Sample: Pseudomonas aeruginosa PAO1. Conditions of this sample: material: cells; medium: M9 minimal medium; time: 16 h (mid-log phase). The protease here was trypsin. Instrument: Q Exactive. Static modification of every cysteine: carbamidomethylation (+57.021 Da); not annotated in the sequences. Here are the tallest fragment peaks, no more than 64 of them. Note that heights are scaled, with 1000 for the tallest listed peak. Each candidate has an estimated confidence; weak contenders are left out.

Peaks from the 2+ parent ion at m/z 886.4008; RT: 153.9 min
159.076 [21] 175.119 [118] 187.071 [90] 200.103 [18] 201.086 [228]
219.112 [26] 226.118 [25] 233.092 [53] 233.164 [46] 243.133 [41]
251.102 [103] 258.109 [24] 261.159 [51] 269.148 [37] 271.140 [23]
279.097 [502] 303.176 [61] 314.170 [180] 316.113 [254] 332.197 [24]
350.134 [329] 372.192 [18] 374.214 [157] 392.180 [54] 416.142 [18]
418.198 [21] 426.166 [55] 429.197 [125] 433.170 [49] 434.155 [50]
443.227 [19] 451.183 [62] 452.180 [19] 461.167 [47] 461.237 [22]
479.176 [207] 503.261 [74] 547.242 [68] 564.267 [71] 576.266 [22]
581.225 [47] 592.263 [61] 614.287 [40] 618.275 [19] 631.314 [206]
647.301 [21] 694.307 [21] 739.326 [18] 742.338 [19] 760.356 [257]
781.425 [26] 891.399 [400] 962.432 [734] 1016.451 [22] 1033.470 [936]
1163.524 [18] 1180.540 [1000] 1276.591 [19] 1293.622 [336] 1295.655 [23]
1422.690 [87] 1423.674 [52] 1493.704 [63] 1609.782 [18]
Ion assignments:
- 175.12: y1 +R
- 303.18: y2 +Q
- 374.21: y3 +A
- 503.26: y4 +E
- 631.31: y5 +Q
- 760.36: y6 +E
- 891.40: y7 +M
- 962.43: y8 +A
- 1033.47: y9 +A
- 1180.54: y10 +F
- 1293.62: y11 +L
- 1493.70: y13 +AE
- 279.10: b2 +YD
- 350.13: b3 +A
- 479.18: b4 +E
- 592.26: b5 +L
- 739.33: b6 +F
- 614.29: y5-17
- 1016.45: y9-17
- 1276.59: y11-17
- 461.17: b4-18
- 251.10: a2
- 451.18: a4
- 564.27: a5
- 159.08: int(DA-28)
- 187.07: int(DA)
- 200.10: int(AQ)
- 201.09: int(AE)
- 219.11: int(FA)
- 233.16: int(LF-28)
- 243.13: int(EL)
- 258.11: int(EQ)
- 261.16: int(LF)
- 314.17: int(AEL)
- 316.11: int(DAE)
- 332.20: int(LFA)
- 429.20: int(DAEL)
- 461.24: int(AELF)
Peptide call: YDAELFAAMEQEAQR
Confidence: 99%
Alternatives: none
Modified residues: none
Formula: C76H114N20O27S
Precursor error: -0.7 ppm
Explained intensity: 89%
Bonds covered: 13 of 14
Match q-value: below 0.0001
From protein: Serine hydroxymethyltransferase 3 (glyA3, Q9HVI7)
Location: 11-25
Stretches of unproven order: Y1-D2